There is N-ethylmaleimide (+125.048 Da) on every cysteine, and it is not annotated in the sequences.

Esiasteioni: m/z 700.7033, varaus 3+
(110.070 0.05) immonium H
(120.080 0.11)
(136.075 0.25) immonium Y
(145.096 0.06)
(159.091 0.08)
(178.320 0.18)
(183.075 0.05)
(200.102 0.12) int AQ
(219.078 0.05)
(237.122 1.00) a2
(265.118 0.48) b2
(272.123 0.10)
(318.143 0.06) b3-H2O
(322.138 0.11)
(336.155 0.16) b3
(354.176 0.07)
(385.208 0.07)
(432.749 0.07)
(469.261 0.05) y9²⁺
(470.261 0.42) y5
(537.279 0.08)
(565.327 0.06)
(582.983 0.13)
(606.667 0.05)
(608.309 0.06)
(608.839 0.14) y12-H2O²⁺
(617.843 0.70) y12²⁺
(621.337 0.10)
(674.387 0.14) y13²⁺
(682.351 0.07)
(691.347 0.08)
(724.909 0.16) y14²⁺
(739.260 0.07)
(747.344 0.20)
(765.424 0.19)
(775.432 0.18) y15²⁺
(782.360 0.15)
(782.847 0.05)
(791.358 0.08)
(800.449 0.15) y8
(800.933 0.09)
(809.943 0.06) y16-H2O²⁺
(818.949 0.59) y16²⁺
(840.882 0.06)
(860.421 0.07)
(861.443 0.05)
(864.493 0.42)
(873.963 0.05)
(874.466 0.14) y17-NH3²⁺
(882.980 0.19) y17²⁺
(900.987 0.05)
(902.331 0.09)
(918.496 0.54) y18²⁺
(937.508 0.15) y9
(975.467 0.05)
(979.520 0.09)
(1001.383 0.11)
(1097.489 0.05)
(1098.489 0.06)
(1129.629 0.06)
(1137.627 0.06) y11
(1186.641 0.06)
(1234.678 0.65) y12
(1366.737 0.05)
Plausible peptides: {"TYAQSTTIPSLHTTKPPGIS": "confident, 99%"}
Mods: none
Chemical formula: C93H150N24O31
Calculated monoisotopic mass: 2099.0899 Da
Mass error: -0.9 ppm
Share of listed intensity explained: 63%
Cleavages seen: 11 of 19
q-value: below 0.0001
Observed mass: 2099.088 Da
Specificity: one end was not made by the enzyme
Residues the ladder does not order: T1-Y2, S10-L11, T13-K15, P16-S20

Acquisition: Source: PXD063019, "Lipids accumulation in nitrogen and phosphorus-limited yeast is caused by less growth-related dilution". The study covers Yarrowia lipolytica and Rhodotorula toruloides. The sample: strain: IFO0880; material: cells; method: label-free data-dependent acquisition, Orbitrap Fusion Lumos. Proteins were digested with trypsin. Fragmentation | HCD.